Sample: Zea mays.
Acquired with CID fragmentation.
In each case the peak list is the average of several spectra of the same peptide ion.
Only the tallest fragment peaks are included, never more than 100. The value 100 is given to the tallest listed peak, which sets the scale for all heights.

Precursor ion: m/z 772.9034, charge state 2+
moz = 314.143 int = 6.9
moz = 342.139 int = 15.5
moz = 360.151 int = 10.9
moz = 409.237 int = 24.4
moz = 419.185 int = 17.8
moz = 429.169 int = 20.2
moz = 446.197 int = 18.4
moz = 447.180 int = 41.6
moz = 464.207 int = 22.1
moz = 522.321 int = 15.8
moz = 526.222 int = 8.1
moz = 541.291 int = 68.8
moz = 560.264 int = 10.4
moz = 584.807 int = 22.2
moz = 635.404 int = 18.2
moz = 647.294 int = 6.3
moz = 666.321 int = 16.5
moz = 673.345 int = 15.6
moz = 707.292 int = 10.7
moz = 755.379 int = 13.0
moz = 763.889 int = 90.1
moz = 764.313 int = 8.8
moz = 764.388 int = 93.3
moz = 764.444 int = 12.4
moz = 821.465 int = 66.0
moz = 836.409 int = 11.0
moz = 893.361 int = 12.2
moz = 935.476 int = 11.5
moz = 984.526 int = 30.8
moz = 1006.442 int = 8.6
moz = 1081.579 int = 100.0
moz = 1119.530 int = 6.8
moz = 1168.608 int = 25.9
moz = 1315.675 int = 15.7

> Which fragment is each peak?
y3 +YVK at 409.237, y4 +L at 522.321, y5 +L at 635.404, y6 +E at 764.444, y7 +G at 821.465, y8 +Y at 984.526, y9 +P at 1081.579, y9^2+ at 541.291, y10 +S at 1168.608, y10^2+ at 584.807, y11 +F at 1315.675, b4 at 464.207, b3-NH3 at 360.151, b4-H2O at 446.197, b4-NH3 at 447.180, b6-NH3 at 707.292, b7-NH3 at 764.313, b8-NH3 at 893.361, b9-NH3 at 1006.442, b10-NH3 at 1119.530, precursor-H2O^2+ at 763.889, int(PYGEL) at 560.264, int(PYGELL) at 673.345, precursor-H2O^2+ 13C at 764.388

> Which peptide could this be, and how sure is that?
QTFSPYGELLYVK (prob. 0.99)

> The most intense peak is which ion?
The ion at m/z 1081.579 is y9, corresponding to the last 9 residues (PYGELLYVK), charge 1+.

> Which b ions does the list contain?
b4.

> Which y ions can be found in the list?
y3, y4, y5, y6, y7, y8, y9, y10 and y11.

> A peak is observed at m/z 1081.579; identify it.
The m/z 1081.579 peak is y9, meaning the last 9 residues (PYGELLYVK), charge 1+.